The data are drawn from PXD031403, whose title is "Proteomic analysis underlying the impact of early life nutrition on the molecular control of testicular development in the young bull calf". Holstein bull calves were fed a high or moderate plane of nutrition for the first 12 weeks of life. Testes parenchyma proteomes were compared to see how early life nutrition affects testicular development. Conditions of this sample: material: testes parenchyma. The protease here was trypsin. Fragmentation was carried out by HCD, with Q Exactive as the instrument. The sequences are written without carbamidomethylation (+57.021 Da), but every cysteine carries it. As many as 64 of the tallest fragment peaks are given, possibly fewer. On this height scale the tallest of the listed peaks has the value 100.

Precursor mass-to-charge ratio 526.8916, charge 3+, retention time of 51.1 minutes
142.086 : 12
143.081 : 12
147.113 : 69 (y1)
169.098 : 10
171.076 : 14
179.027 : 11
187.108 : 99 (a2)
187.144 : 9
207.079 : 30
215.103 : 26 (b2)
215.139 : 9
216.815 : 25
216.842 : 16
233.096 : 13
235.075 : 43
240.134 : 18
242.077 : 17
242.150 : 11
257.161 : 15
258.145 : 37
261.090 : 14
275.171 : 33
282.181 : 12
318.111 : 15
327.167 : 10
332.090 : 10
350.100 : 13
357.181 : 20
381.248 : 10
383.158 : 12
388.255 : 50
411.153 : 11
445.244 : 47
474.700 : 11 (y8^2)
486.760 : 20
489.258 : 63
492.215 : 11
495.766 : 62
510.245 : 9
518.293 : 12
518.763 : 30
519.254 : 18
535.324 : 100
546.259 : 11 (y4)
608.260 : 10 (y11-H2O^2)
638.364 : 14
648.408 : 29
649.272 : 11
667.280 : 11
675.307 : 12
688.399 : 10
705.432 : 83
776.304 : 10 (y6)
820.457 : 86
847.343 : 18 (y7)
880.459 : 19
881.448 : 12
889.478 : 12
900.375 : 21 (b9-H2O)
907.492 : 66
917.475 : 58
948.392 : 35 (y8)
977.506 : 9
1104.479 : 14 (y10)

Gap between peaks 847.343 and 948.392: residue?
They sit 101.049 apart, and that matches threonine (T) (residue mass 101.048).

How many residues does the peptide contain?
Number of residues: 14.

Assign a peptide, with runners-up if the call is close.
* DVMEGVTADDHMMK - 0.99

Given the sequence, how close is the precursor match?
The theoretical value, m/z 526.8914, yields a relative error of +0.4 ppm.

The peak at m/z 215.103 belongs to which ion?
At m/z 215.103 the ion is b2, which denotes the first 2 residues (DV), charge 1+.

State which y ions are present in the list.
y1, y4, y6, y7, y8 and y10.

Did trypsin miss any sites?
No, none.